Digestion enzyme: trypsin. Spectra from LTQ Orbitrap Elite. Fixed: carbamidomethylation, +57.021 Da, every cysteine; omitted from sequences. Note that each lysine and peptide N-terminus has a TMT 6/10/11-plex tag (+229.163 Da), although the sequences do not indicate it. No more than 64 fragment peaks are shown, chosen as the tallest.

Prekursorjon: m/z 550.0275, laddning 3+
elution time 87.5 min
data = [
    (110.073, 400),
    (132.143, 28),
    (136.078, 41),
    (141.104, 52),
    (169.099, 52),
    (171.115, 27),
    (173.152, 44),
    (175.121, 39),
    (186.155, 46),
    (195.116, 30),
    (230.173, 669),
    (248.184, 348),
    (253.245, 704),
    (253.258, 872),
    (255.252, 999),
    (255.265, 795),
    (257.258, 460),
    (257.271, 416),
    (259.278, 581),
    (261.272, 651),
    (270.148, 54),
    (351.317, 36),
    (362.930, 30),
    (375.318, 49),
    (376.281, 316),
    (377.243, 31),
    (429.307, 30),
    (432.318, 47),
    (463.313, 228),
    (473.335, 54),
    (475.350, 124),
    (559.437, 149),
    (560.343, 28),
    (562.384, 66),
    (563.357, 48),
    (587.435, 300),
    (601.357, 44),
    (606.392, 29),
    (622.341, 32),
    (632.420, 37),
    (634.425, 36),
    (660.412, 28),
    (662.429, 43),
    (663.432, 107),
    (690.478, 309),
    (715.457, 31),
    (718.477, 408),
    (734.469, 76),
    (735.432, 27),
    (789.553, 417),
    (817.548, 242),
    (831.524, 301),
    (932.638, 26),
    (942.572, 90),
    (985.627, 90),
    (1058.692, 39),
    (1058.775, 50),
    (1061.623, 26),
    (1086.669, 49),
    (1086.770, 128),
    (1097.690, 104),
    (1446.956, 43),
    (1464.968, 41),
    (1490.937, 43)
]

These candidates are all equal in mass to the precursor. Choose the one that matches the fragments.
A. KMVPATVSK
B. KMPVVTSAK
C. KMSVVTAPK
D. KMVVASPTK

KMVPATVSK, choice A. In terms of matched b and y ions, the counts are 9 for A, 5 for B, 5 for C and 6 for D.

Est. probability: 0.90
Peak identities: 230.173 tag ion; 270.148 internal PAT; 376.281 y_1; 463.313 y_2; 559.437 a_1; 562.384 y_3; 587.435 b_1; 663.432 y_4; 690.478 a_2; 718.477 b_2; 734.469 y_5; 789.553 a_3; 817.548 b_3; 831.524 y_6